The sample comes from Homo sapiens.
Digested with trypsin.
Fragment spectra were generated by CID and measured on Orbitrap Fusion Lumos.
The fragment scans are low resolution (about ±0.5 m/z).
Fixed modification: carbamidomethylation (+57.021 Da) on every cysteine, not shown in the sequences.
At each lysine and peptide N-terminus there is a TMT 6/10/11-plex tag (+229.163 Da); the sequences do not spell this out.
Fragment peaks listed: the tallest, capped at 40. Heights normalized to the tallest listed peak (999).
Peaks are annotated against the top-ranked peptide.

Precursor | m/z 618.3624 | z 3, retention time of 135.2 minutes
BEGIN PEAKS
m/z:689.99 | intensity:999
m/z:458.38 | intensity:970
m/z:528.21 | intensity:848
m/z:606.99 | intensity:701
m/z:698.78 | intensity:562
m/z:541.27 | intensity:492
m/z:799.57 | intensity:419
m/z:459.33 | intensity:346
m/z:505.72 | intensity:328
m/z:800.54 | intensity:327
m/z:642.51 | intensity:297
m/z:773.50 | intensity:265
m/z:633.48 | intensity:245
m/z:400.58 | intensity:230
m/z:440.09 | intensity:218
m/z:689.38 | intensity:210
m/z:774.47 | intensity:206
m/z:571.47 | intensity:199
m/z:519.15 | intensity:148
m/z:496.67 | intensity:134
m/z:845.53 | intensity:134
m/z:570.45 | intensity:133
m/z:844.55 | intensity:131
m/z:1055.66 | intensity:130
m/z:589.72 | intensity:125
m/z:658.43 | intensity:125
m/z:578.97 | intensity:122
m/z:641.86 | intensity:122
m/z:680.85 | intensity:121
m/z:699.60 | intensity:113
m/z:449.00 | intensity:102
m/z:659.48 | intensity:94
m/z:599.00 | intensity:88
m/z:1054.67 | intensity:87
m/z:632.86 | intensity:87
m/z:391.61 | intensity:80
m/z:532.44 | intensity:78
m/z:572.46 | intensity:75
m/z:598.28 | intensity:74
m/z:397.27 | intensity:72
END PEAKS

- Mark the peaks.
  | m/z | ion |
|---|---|
| 458.38 | y4 |
| 571.47 | y5 +L |
| 658.43 | y6 +S |
| 773.50 | y7 +D |
| 844.55 | y8 +A |
| 1054.67 | y10 +PL |
| 528.21 | y10^2+ |
| 570.45 | b3 +QVI |
| 799.57 | b5 +QT |
| 449.00 | b6^2+ +P |
| 505.72 | b7^2+ +L |
| 541.27 | b8^2+ +A |
| 598.28 | b9^2+ +D |
| 641.86 | b10^2+ +S |
| 698.78 | b11^2+ or y13^2+ |
| 459.33 | y4 isotope |
| 572.46 | y5 isotope |

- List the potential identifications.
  {"QVIQTPLADSLPVSR": "99%"}

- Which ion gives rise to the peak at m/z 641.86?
  m/z 641.86 represents b10^2+, namely the first 10 residues (QVIQTPLADS), charge 2+.

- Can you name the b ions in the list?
  b3, b5, b6, b7, b8, b9 and b10.

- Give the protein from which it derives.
  Myotubularin-related protein 5 (SBF1, O95248), residues 195 to 209.

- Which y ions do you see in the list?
  y4, y5, y6, y7, y8 and y10.